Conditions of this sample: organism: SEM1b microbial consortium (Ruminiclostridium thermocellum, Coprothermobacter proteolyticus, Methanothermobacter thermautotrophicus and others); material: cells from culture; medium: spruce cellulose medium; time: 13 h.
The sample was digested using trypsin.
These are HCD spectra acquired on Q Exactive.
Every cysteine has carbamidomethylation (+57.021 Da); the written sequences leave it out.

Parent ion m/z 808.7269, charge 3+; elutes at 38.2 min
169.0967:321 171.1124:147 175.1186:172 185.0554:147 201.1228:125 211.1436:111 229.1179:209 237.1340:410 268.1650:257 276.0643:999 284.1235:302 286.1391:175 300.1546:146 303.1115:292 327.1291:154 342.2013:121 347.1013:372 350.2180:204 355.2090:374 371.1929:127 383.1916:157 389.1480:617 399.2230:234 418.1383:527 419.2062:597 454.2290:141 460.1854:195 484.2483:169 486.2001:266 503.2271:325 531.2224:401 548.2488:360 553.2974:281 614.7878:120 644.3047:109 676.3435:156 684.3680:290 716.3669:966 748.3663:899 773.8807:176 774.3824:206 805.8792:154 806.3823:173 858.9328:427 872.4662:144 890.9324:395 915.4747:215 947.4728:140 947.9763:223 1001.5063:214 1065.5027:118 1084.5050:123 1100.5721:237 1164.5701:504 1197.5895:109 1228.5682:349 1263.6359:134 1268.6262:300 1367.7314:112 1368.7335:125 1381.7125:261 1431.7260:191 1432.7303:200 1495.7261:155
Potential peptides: {"AACDLLGLDPAVYEM(+15.99)LKEPM(+15.99)R": "confident"}
Formula: C104H170N26O34S3
Calculated mass: 2423.1535 Da
Bonds covered: 12 of 20
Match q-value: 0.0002
Species: Coprothermobacter proteolyticus
Neutral mass: 2423.159 Da
Fragment ions:
169.0967 321 unknown
171.1124 147 unknown
175.1186 172 y1
185.0554 147 unknown
201.1228 125 unknown
211.1436 111 unknown
229.1179 209 unknown
237.1340 410 unknown
268.1650 257 int. PAV
276.0643 999 unknown
284.1235 302 int. DPA
286.1391 175 int. GLD
300.1546 146 unknown
303.1115 292 b3
327.1291 154 unknown
342.2013 121 int. DLL
347.1013 372 int. ACD
350.2180 204 unknown
355.2090 374 y3-CH4SO
371.1929 127 unknown
383.1916 157 int. GLDP
389.1480 617 int. CDL
399.2230 234 int. DLLG
418.1383 527 b4
419.2062 597 y3
454.2290 141 unknown
460.1854 195 int. ACDL
484.2483 169 y4-CH4SO
486.2001 266 unknown
503.2271 325 a5
531.2224 401 b5
548.2488 360 y4
553.2974 281 unknown
614.7878 120 y9(2+)
644.3047 109 b6
676.3435 156 y5
684.3680 290 unknown
716.3669 966 y12-CH4SO(2+)
748.3663 899 y12(2+)
773.8807 176 y13-CH4SO(2+)
774.3824 206 y13-CH4SO(2+) M+1
805.8792 154 y13(2+)
806.3823 173 y13(2+) M+1
858.9328 427 y15-CH4SO(2+)
872.4662 144 y7-CH4SO
890.9324 395 y15(2+)
915.4747 215 y16-CH4SO(2+)
947.4728 140 y16(2+)
947.9763 223 y16(2+) M+1
1001.5063 214 y8-CH4SO
1065.5027 118 y8
1084.5050 123 unknown
1100.5721 237 unknown
1164.5701 504 y9-CH4SO
1197.5895 109 unknown
1228.5682 349 y9
1263.6359 134 y10-CH4SO
1268.6262 300 unknown
1367.7314 112 unknown
1368.7335 125 unknown
1381.7125 261 unknown
1431.7260 191 y12-CH4SO
1432.7303 200 y12-CH4SO M+1
1495.7261 155 y12